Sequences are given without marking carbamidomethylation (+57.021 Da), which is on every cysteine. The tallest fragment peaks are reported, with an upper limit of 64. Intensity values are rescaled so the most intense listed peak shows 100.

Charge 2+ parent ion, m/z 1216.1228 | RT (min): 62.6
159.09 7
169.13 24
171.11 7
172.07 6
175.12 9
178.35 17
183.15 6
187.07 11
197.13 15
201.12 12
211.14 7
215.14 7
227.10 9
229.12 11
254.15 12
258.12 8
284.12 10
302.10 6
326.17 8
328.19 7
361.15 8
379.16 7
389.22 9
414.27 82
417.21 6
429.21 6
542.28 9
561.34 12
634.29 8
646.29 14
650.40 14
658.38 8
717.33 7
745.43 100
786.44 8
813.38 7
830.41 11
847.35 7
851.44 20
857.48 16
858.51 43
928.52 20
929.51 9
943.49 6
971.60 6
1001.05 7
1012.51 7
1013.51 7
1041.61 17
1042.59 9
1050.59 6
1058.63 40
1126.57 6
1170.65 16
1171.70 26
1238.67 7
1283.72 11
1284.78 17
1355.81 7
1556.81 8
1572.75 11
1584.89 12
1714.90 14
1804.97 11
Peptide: EDGEPVGYNDALISILPSFPGIK (confidence 75%) or EDGEPVGYNDALITVLPSFPGIK (confidence 15%)
More than one peptide fits the precursor and some of the fragments.
Observed mass: 2430.231 Da
Fragment assignments, assuming the first: y4 at 414.27; y5 at 561.34; y7 at 745.43; y8 at 858.51; y9 at 971.60; y10 at 1058.63; y11 at 1171.70; y12 at 1284.78; y13 at 1355.81; y15 at 1584.89; y17 at 1804.97; y19²⁺ at 1001.05; b3 at 302.10; b8 at 847.35; y10-NH3 at 1041.61; int(PV-CO) at 169.13; int(GI) at 171.11; int(LP-CO) at 183.15; int(GE) at 187.07; int(PV) at 197.13; int(IS) at 201.12; int(LP) at 211.14; int(EP) at 227.10; int(PVG) at 254.15; int(GEP) at 284.12; int(EPV) at 326.17; int(PVGY) at 417.21; int(PVGYND) at 646.29

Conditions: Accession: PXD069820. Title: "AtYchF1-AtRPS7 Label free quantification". Sampled organism(s): Arabidopsis thaliana. Recorded for this sample: material: whole seedlings; time: 11 days old. The peptides come from proteins digested with trypsin. MS/MS on Orbitrap Fusion Lumos, fragmentation by HCD.